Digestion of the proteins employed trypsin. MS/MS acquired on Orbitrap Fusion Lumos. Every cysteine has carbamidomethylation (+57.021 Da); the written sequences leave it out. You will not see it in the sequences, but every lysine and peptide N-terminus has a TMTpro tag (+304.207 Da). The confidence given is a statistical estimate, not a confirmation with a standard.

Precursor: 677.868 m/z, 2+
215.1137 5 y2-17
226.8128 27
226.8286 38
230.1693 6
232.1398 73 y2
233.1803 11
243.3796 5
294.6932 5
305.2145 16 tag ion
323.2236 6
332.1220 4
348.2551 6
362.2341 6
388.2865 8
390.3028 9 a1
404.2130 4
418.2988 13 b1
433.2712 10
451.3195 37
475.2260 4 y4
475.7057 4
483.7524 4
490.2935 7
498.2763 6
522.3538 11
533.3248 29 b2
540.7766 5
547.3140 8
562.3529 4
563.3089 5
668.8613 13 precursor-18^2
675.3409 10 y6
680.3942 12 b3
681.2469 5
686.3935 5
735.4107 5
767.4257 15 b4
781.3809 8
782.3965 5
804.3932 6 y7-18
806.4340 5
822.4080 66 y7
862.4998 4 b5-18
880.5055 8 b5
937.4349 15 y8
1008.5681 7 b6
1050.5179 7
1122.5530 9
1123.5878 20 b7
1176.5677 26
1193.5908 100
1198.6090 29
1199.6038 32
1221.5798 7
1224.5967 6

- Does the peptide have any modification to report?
  No reportable modification.

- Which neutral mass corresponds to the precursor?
  Subtract 1.00728 from the m/z and multiply the result by 2: 1353.721 Da.

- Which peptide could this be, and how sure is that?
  {"LDFSLQDGR": "99%"}